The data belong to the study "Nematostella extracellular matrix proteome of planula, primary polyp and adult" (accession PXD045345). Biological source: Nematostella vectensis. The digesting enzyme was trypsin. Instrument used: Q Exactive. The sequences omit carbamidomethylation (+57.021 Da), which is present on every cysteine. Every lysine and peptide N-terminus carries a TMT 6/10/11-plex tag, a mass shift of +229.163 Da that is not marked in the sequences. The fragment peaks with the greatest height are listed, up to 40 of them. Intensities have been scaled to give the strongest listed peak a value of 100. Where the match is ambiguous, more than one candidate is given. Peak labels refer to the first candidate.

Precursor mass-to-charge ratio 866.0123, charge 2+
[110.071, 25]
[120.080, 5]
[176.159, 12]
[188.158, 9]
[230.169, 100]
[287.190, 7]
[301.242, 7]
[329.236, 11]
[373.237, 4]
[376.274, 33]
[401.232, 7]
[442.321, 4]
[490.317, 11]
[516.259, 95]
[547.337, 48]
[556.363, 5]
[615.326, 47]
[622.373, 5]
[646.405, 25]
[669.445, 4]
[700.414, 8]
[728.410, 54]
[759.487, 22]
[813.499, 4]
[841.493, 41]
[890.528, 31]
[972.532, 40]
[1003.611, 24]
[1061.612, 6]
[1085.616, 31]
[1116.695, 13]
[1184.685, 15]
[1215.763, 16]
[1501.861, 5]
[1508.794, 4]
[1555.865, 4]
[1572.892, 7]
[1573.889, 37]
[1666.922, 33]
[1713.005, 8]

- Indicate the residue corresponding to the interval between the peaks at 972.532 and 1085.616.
  The interval measures 113.084 and matches leucine or isoleucine (L/I), residue mass 113.084.

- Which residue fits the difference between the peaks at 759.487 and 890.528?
  The spacing comes out at 131.041. That corresponds to methionine (M), residue mass 131.040.

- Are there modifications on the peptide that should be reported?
  Negative.

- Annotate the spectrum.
  230.169: intact tag | 287.190: b1 | 373.237: a2 | 376.274: y1 | 401.232: b2 | 490.317: y2 | 516.259: b3 | 547.337: y3 | 615.326: b4 | 646.405: y4 | 700.414: a5 | 728.410: b5 | 759.487: y5 | 813.499: a6 | 841.493: b6 | 890.528: y6 | 972.532: b7 | 1003.611: y7 | 1085.616: b8 | 1116.695: y8 | 1184.685: b9 | 1215.763: y9

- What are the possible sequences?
  GNDVIIMLVGNK
Chance of being right: 99%

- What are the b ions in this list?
  b1, b2, b3, b4, b5, b6, b7, b8 and b9.

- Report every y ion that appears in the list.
  y1, y2, y3, y4, y5, y6, y7, y8 and y9.

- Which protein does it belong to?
  Rab6 (NEMVEDRAFT_v1g176370, A7T2D5), residues 114 to 125.